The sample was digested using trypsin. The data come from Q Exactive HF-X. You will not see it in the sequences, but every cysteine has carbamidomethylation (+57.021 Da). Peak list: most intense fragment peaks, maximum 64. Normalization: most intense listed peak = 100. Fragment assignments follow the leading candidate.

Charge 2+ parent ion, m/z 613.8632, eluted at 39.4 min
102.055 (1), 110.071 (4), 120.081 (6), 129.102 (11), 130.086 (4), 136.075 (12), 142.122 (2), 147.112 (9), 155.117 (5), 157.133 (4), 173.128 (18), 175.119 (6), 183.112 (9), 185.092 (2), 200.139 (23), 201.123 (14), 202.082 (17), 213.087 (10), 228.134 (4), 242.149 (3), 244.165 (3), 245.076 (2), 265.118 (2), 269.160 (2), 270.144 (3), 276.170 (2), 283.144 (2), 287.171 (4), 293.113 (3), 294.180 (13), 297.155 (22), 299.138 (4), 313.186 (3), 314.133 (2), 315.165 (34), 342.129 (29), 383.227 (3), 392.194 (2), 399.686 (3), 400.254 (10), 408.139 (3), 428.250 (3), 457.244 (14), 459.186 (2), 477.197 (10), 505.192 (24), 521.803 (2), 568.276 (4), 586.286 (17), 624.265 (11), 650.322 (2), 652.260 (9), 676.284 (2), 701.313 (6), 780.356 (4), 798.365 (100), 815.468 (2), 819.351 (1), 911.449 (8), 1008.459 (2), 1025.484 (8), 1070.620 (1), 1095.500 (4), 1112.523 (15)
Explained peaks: 175.119: y1; 815.468: y6; 521.803: y9^2; 242.149: b3; 313.186: b4; 157.133: a2; 102.055: imm(E)
Likeliest peptide: ALGAVLEELRR
Assignment confidence: 90%
Modifications: none
Bonds covered: 5 of 10
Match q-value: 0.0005
Precursor neutral mass: 1225.712 Da
Order not shown by the fragments: A1-L2, L6-R10
Likely co-fragmented peptide: ISNIPDEYFK, 2+, precursor 613.31. Ions: 147.112: y1; 201.123: b2; 294.180: y2; 315.165: b3; 428.250: b4; 457.244: y3; 586.286: y4; 701.313: y5; 798.365: y6; 911.449: y7; 1025.484: y8; 1112.523: y9